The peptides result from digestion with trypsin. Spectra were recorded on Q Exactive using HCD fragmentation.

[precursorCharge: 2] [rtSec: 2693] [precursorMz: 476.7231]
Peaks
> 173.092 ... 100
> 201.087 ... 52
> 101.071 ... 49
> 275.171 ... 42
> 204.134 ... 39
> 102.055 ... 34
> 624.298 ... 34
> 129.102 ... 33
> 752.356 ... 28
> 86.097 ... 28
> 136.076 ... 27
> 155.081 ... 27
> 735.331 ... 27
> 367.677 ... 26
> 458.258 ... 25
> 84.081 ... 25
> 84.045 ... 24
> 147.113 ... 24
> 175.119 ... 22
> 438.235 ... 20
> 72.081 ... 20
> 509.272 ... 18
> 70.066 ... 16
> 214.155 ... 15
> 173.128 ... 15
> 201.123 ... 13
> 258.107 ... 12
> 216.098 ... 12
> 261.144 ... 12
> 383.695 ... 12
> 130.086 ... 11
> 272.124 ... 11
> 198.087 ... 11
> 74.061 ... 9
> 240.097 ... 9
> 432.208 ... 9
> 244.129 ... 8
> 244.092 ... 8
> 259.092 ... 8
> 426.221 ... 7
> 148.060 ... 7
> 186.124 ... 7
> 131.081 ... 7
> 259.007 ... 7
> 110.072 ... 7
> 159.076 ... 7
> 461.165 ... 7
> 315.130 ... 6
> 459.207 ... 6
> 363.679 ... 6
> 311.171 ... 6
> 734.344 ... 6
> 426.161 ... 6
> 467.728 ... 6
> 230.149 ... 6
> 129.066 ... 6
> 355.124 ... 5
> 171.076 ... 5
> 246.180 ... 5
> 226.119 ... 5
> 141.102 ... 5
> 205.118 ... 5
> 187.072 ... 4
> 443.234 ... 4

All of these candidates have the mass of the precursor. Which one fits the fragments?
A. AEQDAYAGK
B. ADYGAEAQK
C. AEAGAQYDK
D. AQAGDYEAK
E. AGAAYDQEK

Option A.

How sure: near certain, 99%
Marked peaks: 84.045: immonium E-H2O | 84.081: immonium K-NH3 | 101.071: immonium Q | 102.055: immonium E | 129.066: internal AG | 129.102: y1-H2O | 130.086: y1-NH3 | 136.076: immonium Y | 147.113: y1 | 159.076: internal DA-CO | 173.092: a2 | 186.124: y2-H2O | 187.072: internal DA | 201.087: b2 | 204.134: y2 | 216.098: internal QD-CO | 240.097: internal EQ-H2O | 244.092: internal QD | 258.107: internal EQ | 275.171: y3 | 315.130: internal QDA | 367.677: y7-H2O++ | 426.161: b4-H2O | 438.235: y4 | 509.272: y5 | 624.298: y6 | 734.344: y7-H2O | 735.331: y7-NH3 | 752.356: y7